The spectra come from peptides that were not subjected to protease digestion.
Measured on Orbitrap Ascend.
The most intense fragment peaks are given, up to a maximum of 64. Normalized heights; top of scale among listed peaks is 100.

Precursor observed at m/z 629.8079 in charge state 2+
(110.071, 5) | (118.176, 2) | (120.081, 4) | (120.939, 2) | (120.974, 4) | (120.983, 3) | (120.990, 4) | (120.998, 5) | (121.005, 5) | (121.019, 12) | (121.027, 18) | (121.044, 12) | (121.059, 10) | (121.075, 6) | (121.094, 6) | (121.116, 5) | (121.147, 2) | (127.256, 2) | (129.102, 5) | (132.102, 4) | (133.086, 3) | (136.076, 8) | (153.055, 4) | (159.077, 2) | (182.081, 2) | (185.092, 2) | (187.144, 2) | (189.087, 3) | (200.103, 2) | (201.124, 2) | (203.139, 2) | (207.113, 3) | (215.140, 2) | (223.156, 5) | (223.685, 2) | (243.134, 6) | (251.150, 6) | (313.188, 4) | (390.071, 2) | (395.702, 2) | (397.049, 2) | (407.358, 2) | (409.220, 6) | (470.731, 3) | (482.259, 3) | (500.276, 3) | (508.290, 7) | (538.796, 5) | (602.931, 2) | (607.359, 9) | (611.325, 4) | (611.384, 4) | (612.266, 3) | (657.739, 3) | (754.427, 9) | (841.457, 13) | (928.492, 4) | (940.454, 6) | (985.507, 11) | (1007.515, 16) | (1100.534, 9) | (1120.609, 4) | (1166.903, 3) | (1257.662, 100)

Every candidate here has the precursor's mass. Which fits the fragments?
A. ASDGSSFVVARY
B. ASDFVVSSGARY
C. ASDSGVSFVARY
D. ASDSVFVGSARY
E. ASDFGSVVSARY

Answer: A
Matched b and y ions stand at 10 for A, 5 for B, 7 for C, 5 for D and 5 for E.

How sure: 99%
Interpreted peaks: immonium F (120.081) | immonium Y (136.076) | b2 (159.077) | y1 (182.081) | y3 (409.220) | y4 (508.290) | y5 (607.359) | y6 (754.427) | y7 (841.457) | y8 (928.492) | y9 (985.507) | y10 (1100.534)